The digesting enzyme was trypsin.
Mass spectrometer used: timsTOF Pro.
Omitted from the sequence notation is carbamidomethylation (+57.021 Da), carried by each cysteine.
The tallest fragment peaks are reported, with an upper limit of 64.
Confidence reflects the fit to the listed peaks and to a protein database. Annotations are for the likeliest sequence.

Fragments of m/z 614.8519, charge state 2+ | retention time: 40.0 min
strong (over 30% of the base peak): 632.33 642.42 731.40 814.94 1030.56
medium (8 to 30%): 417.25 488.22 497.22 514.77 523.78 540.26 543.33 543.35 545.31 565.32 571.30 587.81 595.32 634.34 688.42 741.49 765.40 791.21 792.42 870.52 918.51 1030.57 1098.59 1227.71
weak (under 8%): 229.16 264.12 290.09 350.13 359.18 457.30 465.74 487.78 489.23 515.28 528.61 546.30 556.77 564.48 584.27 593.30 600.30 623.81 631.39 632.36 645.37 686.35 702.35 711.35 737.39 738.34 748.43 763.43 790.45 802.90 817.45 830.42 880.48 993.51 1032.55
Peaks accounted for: [(543.35, "y5"), (642.42, "y6"), (741.49, "y7"), (870.52, "y8"), (1030.56, "y9"), (565.32, "y10++"), (359.18, "b3"), (488.22, "b4"), (686.35, "b6"), (229.16, "y2-NH3")]
Best hit: VVCEVVSPLVK
Probability correct: 99%
Could also be: none
Mods: only the fixed ones
Explained intensity: 33%
Cleavages seen: 6 of 10
Residues whose order the peaks leave open: S7-K11